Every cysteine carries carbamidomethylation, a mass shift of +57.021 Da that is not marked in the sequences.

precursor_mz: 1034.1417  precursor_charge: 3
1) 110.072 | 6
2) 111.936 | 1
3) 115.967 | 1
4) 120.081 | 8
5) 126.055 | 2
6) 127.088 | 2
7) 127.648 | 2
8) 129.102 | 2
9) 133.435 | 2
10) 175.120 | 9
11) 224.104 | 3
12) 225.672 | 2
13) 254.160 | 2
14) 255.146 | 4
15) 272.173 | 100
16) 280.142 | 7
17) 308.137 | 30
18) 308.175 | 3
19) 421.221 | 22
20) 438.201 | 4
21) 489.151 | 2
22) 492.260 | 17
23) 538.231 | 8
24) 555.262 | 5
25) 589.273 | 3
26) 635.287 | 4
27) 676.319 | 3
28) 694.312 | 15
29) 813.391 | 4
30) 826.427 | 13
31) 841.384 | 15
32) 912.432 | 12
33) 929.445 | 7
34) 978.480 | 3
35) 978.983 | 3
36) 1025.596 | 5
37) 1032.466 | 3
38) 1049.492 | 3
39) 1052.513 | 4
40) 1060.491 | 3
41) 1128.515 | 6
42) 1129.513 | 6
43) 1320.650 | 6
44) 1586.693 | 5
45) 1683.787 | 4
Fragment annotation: 272.17 -> y2, 308.14 -> b3, 421.22 -> b4, 492.26 -> b5, 694.31 -> b7, 841.38 -> b8, 826.43 -> y7, 912.43 -> b9, 175.12 -> y1, 120.08 -> Imm-F, 929.45 -> y20^2+, 280.14 -> a3, 1320.65 -> y13, 1129.51 -> b11-18 isotope, 1128.52 -> b11-18, 110.07 -> Imm-H, 555.26 -> y10^2+, 1052.51 -> y9, 255.15 -> y2-17, 813.39 -> a8, 438.20 -> int. PGGPE, 308.18 -> int. GHL, 676.32 -> b7-18
Proposed peptide: (ac)-AGHLASDFAFSPPPGGGGDGPGGPEPGWVDPR
Match confidence: 90%
Formula: C139H194N38O44
Share of listed intensity explained: 82%
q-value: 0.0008
Source protein: POU domain, class 5, transcription factor 1 (POU5F1, Q01860)
Protein's organism: Homo sapiens
Precursor neutral mass: 3099.403 Da
Order not shown by the fragments: A1-H3, S6-D7, F10-P12, P13-D19, G20-G22, P24-E25, P26-D30

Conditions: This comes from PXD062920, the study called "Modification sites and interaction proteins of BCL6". organism=Homo sapiens. Proteins were subjected to digestion with trypsin. For these measurements the instrument was Orbitrap Fusion Lumos and fragmentation was done by HCD.